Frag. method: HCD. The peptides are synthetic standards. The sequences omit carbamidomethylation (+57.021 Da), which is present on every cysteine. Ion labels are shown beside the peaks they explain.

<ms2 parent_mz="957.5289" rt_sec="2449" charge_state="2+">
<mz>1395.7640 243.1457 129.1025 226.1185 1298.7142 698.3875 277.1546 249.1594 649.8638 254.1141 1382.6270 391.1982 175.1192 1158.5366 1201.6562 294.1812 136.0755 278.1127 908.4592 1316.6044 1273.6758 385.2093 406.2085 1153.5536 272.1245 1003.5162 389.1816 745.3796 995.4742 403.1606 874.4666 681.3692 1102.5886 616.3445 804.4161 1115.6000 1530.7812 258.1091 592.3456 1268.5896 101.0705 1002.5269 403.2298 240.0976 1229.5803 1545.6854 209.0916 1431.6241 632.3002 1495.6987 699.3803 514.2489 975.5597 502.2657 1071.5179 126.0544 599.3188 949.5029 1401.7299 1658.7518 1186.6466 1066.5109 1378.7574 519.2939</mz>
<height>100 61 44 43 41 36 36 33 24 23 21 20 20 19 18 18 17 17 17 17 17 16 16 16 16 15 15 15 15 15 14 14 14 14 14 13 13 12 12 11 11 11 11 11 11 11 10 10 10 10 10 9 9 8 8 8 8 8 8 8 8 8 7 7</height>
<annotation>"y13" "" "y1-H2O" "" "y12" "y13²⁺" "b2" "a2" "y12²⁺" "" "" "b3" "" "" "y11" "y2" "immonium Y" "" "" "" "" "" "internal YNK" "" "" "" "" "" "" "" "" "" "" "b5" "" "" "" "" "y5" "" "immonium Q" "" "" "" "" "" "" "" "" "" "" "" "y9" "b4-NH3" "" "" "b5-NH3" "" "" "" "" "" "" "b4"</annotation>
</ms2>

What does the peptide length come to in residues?
It has 17 residues.

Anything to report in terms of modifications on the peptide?
No, there is none to report.

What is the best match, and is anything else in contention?
IYNKPPPEGNIVAQVFK, probability 0.99

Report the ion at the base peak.
The peak at m/z 1395.7640 is y13: the last 13 residues (PPPEGNIVAQVFK), charge 1+.